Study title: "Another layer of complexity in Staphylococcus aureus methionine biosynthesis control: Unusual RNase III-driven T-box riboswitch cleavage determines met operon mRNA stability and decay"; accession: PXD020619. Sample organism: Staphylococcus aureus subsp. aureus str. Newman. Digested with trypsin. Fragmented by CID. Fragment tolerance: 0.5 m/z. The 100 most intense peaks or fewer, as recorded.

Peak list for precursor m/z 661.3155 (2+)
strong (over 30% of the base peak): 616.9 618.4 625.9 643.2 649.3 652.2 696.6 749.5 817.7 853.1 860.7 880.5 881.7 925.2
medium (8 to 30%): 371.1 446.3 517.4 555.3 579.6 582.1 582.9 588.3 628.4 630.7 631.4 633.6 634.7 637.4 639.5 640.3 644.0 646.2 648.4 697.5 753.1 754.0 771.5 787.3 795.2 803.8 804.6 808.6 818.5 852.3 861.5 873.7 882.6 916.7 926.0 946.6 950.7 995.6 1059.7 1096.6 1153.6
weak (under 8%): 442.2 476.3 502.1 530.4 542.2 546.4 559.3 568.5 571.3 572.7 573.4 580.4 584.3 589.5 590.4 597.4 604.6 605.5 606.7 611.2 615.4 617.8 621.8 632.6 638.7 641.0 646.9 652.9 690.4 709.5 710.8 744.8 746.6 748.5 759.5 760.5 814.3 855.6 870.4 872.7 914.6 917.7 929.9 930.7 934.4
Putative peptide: APGTDMMTASALR
Posterior probability: 99%
Mods: none
Monoisotopic mass: 1320.6166 Da
Bond coverage: 9 of 12
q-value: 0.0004
Protein match: Bacterial luciferase family protein (NWMN_1525, A0A0H3K8V4)
Measured neutral mass: 1320.616 Da
Stretches of unproven order: S10-R13
Matched peaks: y12++ 625.9, p-H2O++ 652.2, y7 749.5, y6 618.4, y8 880.5, y11 1153.6, y9 995.6, y5 517.4, y4 446.3, y10 1096.6, b6-H2O 555.3, b6 573.4, b5 442.2